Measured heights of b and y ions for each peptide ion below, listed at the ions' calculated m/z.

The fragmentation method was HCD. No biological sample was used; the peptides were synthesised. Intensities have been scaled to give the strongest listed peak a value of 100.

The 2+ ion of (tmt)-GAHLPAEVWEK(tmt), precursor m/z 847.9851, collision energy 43
	287.192,"23" <b1>
	358.229,"70" <b2>
	376.276,"27" <y1>
	388.734,"1" <b6++>
	453.256,"2" <b7++>
	495.288,"100" <b3>
	505.318,"14" <y2>
	608.372,"23" <b4>
	691.398,"16" <y3>
	705.424,"2" <b5>
	776.462,"2" <b6>
	790.466,"6" <y4>
	905.504,"5" <b7>
	919.509,"2" <y5>
	990.546,"2" <y6>
	1004.573,"1" <b8>
	1087.599,"13" <y7>
	1200.683,"2" <y8>

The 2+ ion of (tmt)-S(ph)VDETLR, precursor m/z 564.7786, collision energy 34
	175.119,"100" <y1>
	288.203,"12" <y2>
	389.251,"26" <y3>
	397.169,"14" <b1>
	518.293,"63" <y4>
	611.264,"21" <b3>
	633.320,"9" <y5>
	732.389,"13" <y6>
	740.307,"12" <b4>

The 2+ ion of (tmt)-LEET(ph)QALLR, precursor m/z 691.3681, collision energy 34
	175.119,"100" <y1>
	288.203,"20" <y2>
	343.254,"52" <b1>
	401.287,"28" <y3>
	472.297,"46" <b2>
	600.383,"58" <y5>
	601.339,"34" <b3>
	981.449,"9" <b6>
	1094.533,"10" <b7>

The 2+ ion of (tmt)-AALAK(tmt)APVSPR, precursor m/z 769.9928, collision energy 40
	175.119,"86" <y1>
	272.172,"33" <y2>
	301.207,"86" <b1>
	359.204,"30" <y3>
	372.244,"89" <b2>
	457.315,"35" <b5++>
	485.328,"52" <b3>
	492.834,"46" <b6++>
	555.325,"100" <y5>
	556.366,"39" <b4>
	590.895,"33" <b8++>
	619.893,"27" <y10++>
	626.362,"35" <y6>
	634.411,"42" <b9++>
	913.624,"49" <b5>
	983.620,"22" <y7>
	984.661,"43" <b6>
	1054.657,"40" <y8>
	1167.741,"24" <y9>
	1238.778,"45" <y10>

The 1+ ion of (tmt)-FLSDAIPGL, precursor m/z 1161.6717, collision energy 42
	286.176,"3" <y3>
	377.239,"35" <b1>
	490.323,"14" <b2>
	577.355,"9" <b3>
	692.382,"100" <b4>
	763.419,"11" <b5>

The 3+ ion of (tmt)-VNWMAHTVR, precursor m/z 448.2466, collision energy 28
	175.119,"11" <y1>
	256.651,"42" <y4++>
	274.187,"6" <y2>
	292.169,"21" <y5++>
	329.239,"6" <b1>
	357.689,"7" <y6++>
	375.235,"43" <y3>
	443.282,"48" <b2>
	484.752,"6" <b6++>
	512.294,"60" <y4>
	583.331,"100" <y5>
	629.361,"86" <b3>
	714.372,"14" <y6>
	760.401,"27" <b4>
	831.438,"32" <b5>

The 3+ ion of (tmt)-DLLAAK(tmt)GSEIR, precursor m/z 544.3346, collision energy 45
	175.119,"89" <y1>
	288.203,"100" <y2>
	345.197,"77" <b1>
	417.246,"2" <y3>
	458.281,"55" <b2>
	495.301,"4" <y7++>
	504.278,"3" <y4>
	530.819,"7" <y8++>
	535.852,"12" <b6++>
	561.299,"13" <y5>
	564.363,"9" <b7++>
	571.365,"40" <b3>
	587.361,"5" <y9++>
	607.879,"16" <b8++>
	642.402,"36" <b4>
	643.903,"12" <y10++>
	672.400,"20" <b9++>
	713.440,"13" <b5>
	989.594,"4" <y7>
	1060.631,"7" <y8>

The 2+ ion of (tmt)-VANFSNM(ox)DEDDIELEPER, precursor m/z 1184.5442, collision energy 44
	175.119,"77" <y1>
	304.162,"5" <y2>
	329.239,"85" <b1>
	400.276,"59" <b2>
	401.214,"100" <y3>
	514.319,"66" <b3>
	530.257,"7" <y4>
	643.341,"30" <y5>
	661.387,"25" <b4>
	748.419,"19" <b5>
	772.384,"8" <y6>
	862.462,"13" <b6>
	885.468,"54" <y7>
	1000.495,"28" <y8>
	1115.521,"7" <y9>
	1244.564,"11" <y10>
	1359.591,"5" <y11>

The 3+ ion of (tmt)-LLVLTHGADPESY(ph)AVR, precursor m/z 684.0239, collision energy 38
	175.119,"23" <y1>
	274.187,"2" <y2>
	343.254,"16" <b1>
	345.224,"3" <y3>
	451.194,"12" <y7++>
	453.802,"17" <b6++>
	456.338,"26" <b2>
	482.313,"33" <b7++>
	508.708,"1" <y8++>
	517.832,"10" <b8++>
	555.407,"48" <b3>
	575.345,"56" <b9++>
	588.254,"3" <y4>
	641.267,"9" <y11++>
	668.491,"43" <b4>
	675.286,"15" <y5>
	688.393,"4" <b11++>
	691.790,"1" <y12++>
	731.909,"1" <b12++>
	769.539,"51" <b5>
	804.329,"2" <y6>
	853.424,"2" <b13++>
	888.942,"1" <b14++>
	901.382,"100" <y7>
	1016.408,"8" <y8>
	1087.446,"6" <y9>
	1144.467,"23" <y10>
	1149.683,"2" <b9>
	1281.526,"2" <y11>

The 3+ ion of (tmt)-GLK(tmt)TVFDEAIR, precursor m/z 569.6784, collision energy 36
	175.119,"64" <y1>
	287.192,"6" <b1>
	288.203,"3" <y2>
	359.240,"26" <y3>
	379.270,"9" <b3++>
	400.276,"4" <b2>
	429.794,"15" <b4++>
	479.328,"25" <b5++>
	488.283,"65" <y4>
	552.863,"12" <b6++>
	603.310,"5" <y5>
	610.376,"100" <b7++>
	654.380,"4" <y9++>
	674.897,"53" <b8++>
	710.416,"38" <b9++>
	710.922,"58" <y10++>
	750.378,"9" <y6>
	766.958,"14" <b10++>
	849.446,"3" <y7>
	950.494,"3" <y8>